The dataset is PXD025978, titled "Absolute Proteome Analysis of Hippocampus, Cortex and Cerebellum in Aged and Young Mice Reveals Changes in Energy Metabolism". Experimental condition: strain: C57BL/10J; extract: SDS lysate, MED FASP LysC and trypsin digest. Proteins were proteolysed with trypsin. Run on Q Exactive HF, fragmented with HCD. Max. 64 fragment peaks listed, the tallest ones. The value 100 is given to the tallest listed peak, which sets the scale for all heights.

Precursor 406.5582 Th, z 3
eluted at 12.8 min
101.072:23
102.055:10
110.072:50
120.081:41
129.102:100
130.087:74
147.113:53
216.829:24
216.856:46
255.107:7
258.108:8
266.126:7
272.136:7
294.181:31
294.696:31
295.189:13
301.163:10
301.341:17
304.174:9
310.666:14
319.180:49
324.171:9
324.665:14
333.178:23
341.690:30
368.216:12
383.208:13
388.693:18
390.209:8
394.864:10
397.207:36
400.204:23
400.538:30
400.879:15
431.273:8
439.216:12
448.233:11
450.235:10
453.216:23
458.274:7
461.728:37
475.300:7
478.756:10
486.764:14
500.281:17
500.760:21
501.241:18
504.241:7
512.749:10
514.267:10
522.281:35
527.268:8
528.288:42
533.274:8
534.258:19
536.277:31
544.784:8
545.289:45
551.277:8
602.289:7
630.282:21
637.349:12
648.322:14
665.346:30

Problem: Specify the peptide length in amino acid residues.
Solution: Residue count: 10.

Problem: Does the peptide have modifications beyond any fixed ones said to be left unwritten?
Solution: No.

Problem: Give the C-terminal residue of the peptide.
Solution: K, that is, lysine.

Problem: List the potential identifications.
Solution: DRTQELRTAK
Conf.: 99%
Runners-up: nothing close

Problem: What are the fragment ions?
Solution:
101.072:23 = imm. Q
102.055:10 = imm. E
110.072:50 = ?
120.081:41 = ?
129.102:100 = y1-H2O
130.087:74 = y1-NH3
147.113:53 = y1
216.829:24 = ?
216.856:46 = ?
255.107:7 = b2-NH3
258.108:8 = ?
266.126:7 = ?
272.136:7 = b2
294.181:31 = ?
294.696:31 = y5++
295.189:13 = ?
301.163:10 = ?
301.341:17 = ?
304.174:9 = ?
310.666:14 = ?
319.180:49 = ?
324.171:9 = ?
324.665:14 = ?
333.178:23 = ?
341.690:30 = ?
368.216:12 = y9+++
383.208:13 = ?
388.693:18 = ?
390.209:8 = ?
394.864:10 = ?
397.207:36 = ?
400.204:23 = ?
400.538:30 = ?
400.879:15 = prec-NH3+++
431.273:8 = ?
439.216:12 = ?
448.233:11 = ?
450.235:10 = b7++
453.216:23 = ?
458.274:7 = y4-NH3
461.728:37 = ?
475.300:7 = y4
478.756:10 = ?
486.764:14 = ?
500.281:17 = internal ELRT
500.760:21 = b8++
501.241:18 = b4
504.241:7 = ?
512.749:10 = ?
514.267:10 = ?
522.281:35 = ?
527.268:8 = b9-H2O++
528.288:42 = ?
533.274:8 = ?
534.258:19 = ?
536.277:31 = b9++
544.784:8 = ?
545.289:45 = ?
551.277:8 = ?
602.289:7 = a5
630.282:21 = b5
637.349:12 = ?
648.322:14 = ?
665.346:30 = ?